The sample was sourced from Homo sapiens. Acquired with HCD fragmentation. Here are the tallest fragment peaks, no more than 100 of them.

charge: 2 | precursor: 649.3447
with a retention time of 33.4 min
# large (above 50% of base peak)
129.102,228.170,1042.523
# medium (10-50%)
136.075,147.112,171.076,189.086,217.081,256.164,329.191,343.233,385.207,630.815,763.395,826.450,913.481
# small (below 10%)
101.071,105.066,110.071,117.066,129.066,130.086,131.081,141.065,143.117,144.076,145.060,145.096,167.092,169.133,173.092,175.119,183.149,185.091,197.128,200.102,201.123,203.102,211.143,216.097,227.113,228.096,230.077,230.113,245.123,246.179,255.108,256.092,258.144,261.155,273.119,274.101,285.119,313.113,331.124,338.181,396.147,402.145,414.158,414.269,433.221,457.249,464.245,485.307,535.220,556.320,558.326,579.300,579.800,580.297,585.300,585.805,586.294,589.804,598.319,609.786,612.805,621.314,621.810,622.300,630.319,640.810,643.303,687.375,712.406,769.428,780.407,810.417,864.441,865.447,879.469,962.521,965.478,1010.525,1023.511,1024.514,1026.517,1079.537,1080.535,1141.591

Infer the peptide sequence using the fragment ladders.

The 2+ precursor ion, m/z 649.3447, has neutral mass 1296.675 Da.

The y series is read from the C-terminus and starts from water plus a proton (19.018):
y1 175.119: +156.101 = R
y3 329.191: +154.072 = tentatively G + P, order unknown
y4 457.249: +128.058 = Q
y5 556.320: +99.071 = V
y? 712.406: +156.086 = tentatively R, or G + V, order unknown
y? 769.428: +57.022 = G
y? 826.450: +57.022 = G
y? 913.481: +87.031 = S
y? 1042.523: +129.042 = E
y? 1141.591: +99.068 = V
How far from the last y ion to MH+? 156.09 = tentatively R, or G + V, order unknown

b ions read from the N-terminal end; the starting point is a proton (1.007):
b2 256.164: +255.157 = tentatively R + V, order unknown
b3 385.207: +129.043 = E
b? 643.303: +258.096 = possibly E + E

From b 643.303, y 712.406 and the neutral mass: 57.02 = G
From b 643.303, y 556.320 and the neutral mass: 99.07 = V

Together the steps give <gap 156.09>VESGGGVVQ<gap 154.072>R, with each open stretch written as its mass.

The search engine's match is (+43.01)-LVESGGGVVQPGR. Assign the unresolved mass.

Gap 156.09 -> (+43.01)-L (156.090)
Gap 154.072 -> PG (154.074)
The whole peptide comes to 1296.679 Da, against 1296.675 measured.

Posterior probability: 0.99
Matched peaks: {"101.07": "imm(Q)", "117.07": "int. SG-CO", "129.10": "a1", "145.06": "int. SG", "175.12": "y1", "189.09": "int. ES-CO", "217.08": "int. ES", "228.17": "a2", "256.09": "int. ESG-H2O", "256.16": "b2", "274.10": "int. ESG", "329.19": "y3", "331.12": "int. ESGG", "385.21": "b3", "457.25": "y4", "556.32": "y5", "643.30": "b7", "712.41": "y7", "769.43": "y8", "826.45": "y9", "913.48": "y10", "1024.51": "y11-H2O", "1042.52": "y11", "1141.59": "y12"}